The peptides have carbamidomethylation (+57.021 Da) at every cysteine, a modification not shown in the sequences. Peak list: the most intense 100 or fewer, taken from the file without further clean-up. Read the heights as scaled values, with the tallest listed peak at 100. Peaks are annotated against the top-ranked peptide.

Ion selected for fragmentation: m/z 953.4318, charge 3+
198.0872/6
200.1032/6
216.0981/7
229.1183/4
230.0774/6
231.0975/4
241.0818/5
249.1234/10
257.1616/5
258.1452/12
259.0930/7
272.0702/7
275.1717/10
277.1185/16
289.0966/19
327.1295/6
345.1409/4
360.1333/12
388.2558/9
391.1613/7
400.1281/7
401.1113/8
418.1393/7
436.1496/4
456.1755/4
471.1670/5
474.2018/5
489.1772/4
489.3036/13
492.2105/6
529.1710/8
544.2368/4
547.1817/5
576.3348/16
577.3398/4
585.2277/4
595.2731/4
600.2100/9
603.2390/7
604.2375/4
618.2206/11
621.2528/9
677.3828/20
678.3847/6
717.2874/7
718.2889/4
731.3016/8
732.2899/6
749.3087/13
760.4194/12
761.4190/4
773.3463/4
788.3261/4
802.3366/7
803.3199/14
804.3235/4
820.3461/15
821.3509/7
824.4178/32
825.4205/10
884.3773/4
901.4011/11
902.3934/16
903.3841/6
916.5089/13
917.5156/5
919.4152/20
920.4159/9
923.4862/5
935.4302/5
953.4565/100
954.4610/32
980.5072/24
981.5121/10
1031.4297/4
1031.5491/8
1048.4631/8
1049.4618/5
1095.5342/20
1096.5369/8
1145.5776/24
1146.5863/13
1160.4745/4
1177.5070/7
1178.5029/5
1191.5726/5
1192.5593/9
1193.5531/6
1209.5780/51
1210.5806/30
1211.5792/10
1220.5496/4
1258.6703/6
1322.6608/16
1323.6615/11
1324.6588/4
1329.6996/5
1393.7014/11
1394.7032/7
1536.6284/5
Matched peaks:
- 275.1717: y2
- 388.2558: y3
- 489.3036: y4
- 576.3348: y5
- 677.3828: y6
- 824.4178: y7
- 923.4862: y8
- 980.5072: y9
- 1095.5342: y10
- 1209.5780: y11
- 1322.6608: y12
- 1393.7014: y13
- 277.1185: b2
- 391.1613: b3
- 492.2105: b4
- 621.2528: b5
- 749.3087: b6
- 820.3461: b7
- 919.4152: b8
- 1048.4631: b9
- 1177.5070: b10
- 1536.6284: b13
- 257.1616: y2-H2O
- 258.1452: y2-NH3
- 760.4194: y7-CH4SO
- 916.5089: y9-CH4SO
- 1145.5776: y11-CH4SO
- 1191.5726: y11-H2O
- 1192.5593: y11-NH3
- 1258.6703: y12-CH4SO
- 1329.6996: y13-CH4SO
- 474.2018: b4-H2O
- 603.2390: b5-H2O
- 731.3016: b6-H2O
- 732.2899: b6-NH3
- 802.3366: b7-H2O
- 803.3199: b7-NH3
- 901.4011: b8-H2O
- 902.3934: b8-NH3
- 1031.4297: b9-NH3
- 1160.4745: b10-NH3
- 249.1234: a2
- 198.0872: NT-H2O internal
- 200.1032: QA internal
- 216.0981: NT internal
- 229.1183: VE internal
- 230.0774: ND internal
- 231.0975: TE internal
- 241.0818: EE-H2O internal
- 259.0930: EE internal
- 289.0966: CQ internal
- 327.1295: ENT-H2O internal
- 345.1409: ENT internal
- 360.1333: CQA internal
- 400.1281: ECQ-H2O internal
- 418.1393: ECQ internal
- 489.1772: ECQA internal
- 547.1817: EECQ internal
- 577.3398: y5 M+1
- 604.2375: b5-H2O M+1
- 678.3847: y6 M+1
- 761.4190: y7-CH4SO M+1
- 804.3235: b7-NH3 M+1
- 821.3509: b7 M+1
- 825.4205: y7 M+1
- 917.5156: y9-CH4SO M+1
- 920.4159: b8 M+1
- 981.5121: y9 M+1
- 1049.4618: b9 M+1
- 1096.5369: y10 M+1
- 1146.5863: y11-CH4SO M+1
- 1178.5029: b10 M+1
- 1193.5531: y11-NH3 M+1
- 1210.5806: y11 M+1
- 1211.5792: y11 M+2
- 1323.6615: y12 M+1
- 1324.6588: y12 M+2
- 1394.7032: y13 M+1
Suggested sequence: FENTEQAVEECQAINDGVM[+15.9949]TSTLQK (0.99)
Mods: oxidation on M19
Calculated monoisotopic mass: 2857.2746 Da
Precursor mass error: -0.4 ppm
Matched intensity: 76%
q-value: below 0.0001
Protein match: SnoRNA binding protein, putative (EHI_183900, C4MAW3)
Protein positions: 51-75
Taxon: Entamoeba histolytica

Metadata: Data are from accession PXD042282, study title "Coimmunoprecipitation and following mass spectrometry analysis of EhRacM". Species of origin: Entamoeba histolytica HM-1:IMSS. Sample details: strain: HM-1:IMSS; material: trophozoites; genotype: HA-EhRacM overexpression; treatment: DSP crosslinking; medium: BIS medium; extract: anti-HA co-immunoprecipitation eluate. The digest was prepared with trypsin. The mass spectrometer was Orbitrap Fusion Lumos.